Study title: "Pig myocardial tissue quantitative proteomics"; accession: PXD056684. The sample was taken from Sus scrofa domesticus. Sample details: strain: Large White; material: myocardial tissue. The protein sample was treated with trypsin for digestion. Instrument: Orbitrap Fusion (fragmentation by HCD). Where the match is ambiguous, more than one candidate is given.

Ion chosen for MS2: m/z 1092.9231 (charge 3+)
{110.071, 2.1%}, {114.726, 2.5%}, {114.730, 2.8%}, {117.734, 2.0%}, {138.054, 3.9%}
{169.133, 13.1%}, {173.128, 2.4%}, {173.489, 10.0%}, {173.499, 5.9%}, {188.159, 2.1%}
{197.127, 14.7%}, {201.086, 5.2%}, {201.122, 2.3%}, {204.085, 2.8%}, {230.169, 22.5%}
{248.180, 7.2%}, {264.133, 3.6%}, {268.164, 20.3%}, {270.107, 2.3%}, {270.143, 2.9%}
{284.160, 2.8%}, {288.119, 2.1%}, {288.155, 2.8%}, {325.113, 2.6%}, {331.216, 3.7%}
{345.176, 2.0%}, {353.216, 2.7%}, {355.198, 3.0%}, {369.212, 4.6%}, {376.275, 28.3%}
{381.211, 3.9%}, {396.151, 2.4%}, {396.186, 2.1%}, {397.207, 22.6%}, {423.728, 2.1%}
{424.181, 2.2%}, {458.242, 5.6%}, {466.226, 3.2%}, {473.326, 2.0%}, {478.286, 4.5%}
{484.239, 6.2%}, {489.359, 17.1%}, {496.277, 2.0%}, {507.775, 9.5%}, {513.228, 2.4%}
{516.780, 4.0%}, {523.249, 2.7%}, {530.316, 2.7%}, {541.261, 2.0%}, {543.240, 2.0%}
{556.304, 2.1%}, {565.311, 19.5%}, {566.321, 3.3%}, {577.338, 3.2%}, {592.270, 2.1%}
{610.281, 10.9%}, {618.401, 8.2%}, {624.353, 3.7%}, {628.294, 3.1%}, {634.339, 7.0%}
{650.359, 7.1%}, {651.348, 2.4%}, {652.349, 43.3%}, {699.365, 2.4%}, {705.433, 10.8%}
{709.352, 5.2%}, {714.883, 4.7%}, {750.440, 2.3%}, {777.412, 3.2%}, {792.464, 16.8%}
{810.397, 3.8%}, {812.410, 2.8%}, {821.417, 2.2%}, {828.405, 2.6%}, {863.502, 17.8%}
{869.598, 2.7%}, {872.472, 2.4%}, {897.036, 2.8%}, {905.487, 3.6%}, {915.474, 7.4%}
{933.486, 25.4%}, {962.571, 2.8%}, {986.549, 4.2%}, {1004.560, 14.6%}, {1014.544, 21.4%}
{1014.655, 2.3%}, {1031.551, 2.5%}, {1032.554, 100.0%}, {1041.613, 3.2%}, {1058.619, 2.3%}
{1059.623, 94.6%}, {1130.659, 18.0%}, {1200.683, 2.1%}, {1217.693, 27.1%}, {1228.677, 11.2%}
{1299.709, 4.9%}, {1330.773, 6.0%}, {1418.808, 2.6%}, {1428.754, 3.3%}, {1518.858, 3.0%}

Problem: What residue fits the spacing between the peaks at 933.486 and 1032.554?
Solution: That is a gap of 99.068, so it matches valine (V) (residue mass 99.068).

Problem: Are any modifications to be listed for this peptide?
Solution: Yes, this peptide has a TMT 6/10/11-plex tag on the N-terminus and a TMT 6/10/11-plex tag on K29.

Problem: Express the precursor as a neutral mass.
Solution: It is 3275.747 Da, since (m/z − 1.00728) × 3 gives that value.

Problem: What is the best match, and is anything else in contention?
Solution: {"(tmt)-TFSSPPSVPVAESGSVTSLSAPVASSELK(tmt)": 0.99}

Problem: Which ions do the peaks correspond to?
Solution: VP-CO internal 169.133, VT-CO internal 173.128, VP internal 197.127, AE internal 201.086, VT internal 201.122, tag ion 230.169, PVA internal 268.164, AES-H2O internal 270.107, SVT-H2O internal 270.143, PSV internal 284.160, AES internal 288.119, SVT internal 288.155, b1+ 331.216, GSVT internal 345.176, y4++ 353.216, SAPV internal 355.198, LSAP internal 369.212, y1+ 376.275, PPSV internal 381.211, PVAE internal 397.207, b2+ 478.286, PVAES internal 484.239, y2+ 489.359, y8++ 530.316, PVAESG internal 541.261, y3+ 618.401, a4+ 624.353, b4-H2O+ 634.339, b4+ 652.349, y4+ 705.433, y5+ 792.464, y6+ 863.502, a7+ 905.487, b7-H2O+ 915.474, b7+ 933.486, y7+ 962.571, a8+ 1004.560, b8-H2O+ 1014.544, b8+ 1032.554, y8-H2O+ 1041.613, y8+ 1059.623, y9+ 1130.659, a10+ 1200.683, y10+ 1217.693, b10+ 1228.677, b11+ 1299.709, y11+ 1330.773, b12+ 1428.754, y13+ 1518.858

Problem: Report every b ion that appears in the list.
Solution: b1, b2, b4, b7, b8, b10, b11 and b12.

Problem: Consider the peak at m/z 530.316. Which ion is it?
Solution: At m/z 530.316 the ion is y8++, which denotes the last 8 residues (PVASSELK), charge 2+.